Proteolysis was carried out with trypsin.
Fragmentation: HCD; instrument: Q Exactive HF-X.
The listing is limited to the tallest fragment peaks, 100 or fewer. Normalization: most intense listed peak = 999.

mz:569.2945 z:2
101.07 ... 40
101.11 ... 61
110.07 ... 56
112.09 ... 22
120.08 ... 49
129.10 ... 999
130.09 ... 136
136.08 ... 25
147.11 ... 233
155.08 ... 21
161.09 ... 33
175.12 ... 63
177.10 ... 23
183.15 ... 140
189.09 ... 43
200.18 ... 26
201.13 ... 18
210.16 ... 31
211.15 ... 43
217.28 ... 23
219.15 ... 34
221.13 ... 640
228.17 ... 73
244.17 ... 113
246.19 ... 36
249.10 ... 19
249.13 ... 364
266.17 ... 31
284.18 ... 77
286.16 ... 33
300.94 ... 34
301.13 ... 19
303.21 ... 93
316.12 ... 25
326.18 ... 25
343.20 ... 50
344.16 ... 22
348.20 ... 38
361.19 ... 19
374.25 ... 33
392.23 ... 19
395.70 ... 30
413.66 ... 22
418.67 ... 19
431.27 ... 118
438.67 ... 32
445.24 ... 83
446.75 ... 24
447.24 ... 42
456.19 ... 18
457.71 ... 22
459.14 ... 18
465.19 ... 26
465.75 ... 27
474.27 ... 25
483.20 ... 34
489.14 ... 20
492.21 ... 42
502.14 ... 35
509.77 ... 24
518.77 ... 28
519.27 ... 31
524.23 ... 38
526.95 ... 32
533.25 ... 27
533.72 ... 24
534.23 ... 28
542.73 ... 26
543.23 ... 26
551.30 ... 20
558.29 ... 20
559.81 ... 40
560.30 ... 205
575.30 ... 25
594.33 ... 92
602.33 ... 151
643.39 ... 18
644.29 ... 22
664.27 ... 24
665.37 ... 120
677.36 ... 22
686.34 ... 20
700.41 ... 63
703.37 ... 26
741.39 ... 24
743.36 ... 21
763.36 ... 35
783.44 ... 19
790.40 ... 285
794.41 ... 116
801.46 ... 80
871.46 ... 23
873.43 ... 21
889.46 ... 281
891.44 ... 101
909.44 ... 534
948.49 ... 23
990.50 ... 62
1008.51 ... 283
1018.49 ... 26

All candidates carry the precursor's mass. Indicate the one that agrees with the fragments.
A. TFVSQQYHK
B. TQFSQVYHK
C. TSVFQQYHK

The peptide is TFVSQQYHK (A). Series b and y, matched ions: 10 for A, 3 for B and 5 for C.

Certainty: 99%
Identified fragments:
101.07,Q immonium
101.11,K immonium
110.07,H immonium
120.08,F immonium
129.10,y1-H2O+
130.09,y1-NH3+
136.08,Y immonium
147.11,y1+
221.13,a2+
249.13,b2+
266.17,y2-H2O+
284.18,y2+
344.16,internal SQQ
348.20,b3+
395.70,y6++
445.24,y7++
447.24,y3+
509.77,y8-H2O++
518.77,y8++
519.27,y8++ isotope
575.30,y4+
686.34,y5-NH3+
703.37,y5+
790.40,y6+
871.46,y7-H2O+
889.46,y7+
Looks chimeric with: KVDEAYGAGVK (2+, m/z 568.81): b2+ 228.17, y2+ 246.19, y3+ 303.21, b3+ 343.20, y4+ 374.25, y5+ 431.27, y6+ 594.33, y7+ 665.37, y8+ 794.41, b9+ 891.44, y9+ 909.44, b10+ 990.50, y10+ 1008.51